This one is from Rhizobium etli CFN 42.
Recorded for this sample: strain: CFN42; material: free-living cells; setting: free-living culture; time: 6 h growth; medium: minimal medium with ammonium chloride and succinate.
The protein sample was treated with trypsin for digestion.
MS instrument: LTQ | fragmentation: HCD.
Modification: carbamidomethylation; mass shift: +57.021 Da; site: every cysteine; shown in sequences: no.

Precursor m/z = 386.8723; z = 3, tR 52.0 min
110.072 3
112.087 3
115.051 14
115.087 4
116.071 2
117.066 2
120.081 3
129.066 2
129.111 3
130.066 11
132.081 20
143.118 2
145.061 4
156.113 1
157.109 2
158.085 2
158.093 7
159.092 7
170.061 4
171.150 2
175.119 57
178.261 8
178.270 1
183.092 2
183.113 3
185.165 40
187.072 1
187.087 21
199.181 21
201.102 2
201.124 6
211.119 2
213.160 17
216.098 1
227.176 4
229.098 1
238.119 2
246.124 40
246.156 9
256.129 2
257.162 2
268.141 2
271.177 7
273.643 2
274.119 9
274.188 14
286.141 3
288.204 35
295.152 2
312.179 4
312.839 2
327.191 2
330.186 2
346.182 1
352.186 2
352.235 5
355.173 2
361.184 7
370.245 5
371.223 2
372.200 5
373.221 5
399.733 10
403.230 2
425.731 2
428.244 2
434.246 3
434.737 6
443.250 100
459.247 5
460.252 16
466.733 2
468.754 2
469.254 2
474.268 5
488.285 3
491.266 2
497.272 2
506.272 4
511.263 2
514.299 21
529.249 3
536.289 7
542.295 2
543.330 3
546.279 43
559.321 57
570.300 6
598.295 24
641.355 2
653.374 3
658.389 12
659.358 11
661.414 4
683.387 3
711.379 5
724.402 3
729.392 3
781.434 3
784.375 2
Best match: SWSGARPELR (0.99)
Modifications: none; Chemical formula: C50H79N17O15; Monoisotopic mass: 1157.5942 Da; Precursor mass error: +0.8 ppm; Measured neutral mass: 1157.595 Da; Residues the ladder does not order: A5-R6, P7-E8
Peak assignments:
| m/z | ion |
|---|---|
| 443.250 | y8++ |
| 175.119 | y1 |
| 246.124 | a2 |
| 288.204 | y2 |
| 514.299 | y4 |
| 399.733 | y7++ |
| 274.119 | b2 |
| 159.092 | immonium W |
| 158.093 | y1-NH3 |
| 271.177 | y2-NH3 |
| 536.289 | y9++ |
| 434.737 | y8-NH3++ |
| 372.200 | int SGAR |
| 434.246 | y8-H2O++ |
| 781.434 | y7-NH3 |
| 653.374 | y5-NH3 |
| 112.087 | immonium R-NH3 |
| 327.191 | y5-NH3++ |
| 497.272 | y4-NH3 |
| 157.109 | y1-H2O |
| 371.223 | y6++ |
| 216.098 | int SGA |
Another precursor seems to contribute: IVVGEVR/2 at m/z 386.24, with b2 213.160, y2 274.188, y3 403.230, y4 460.252, y5 559.321, y6 658.389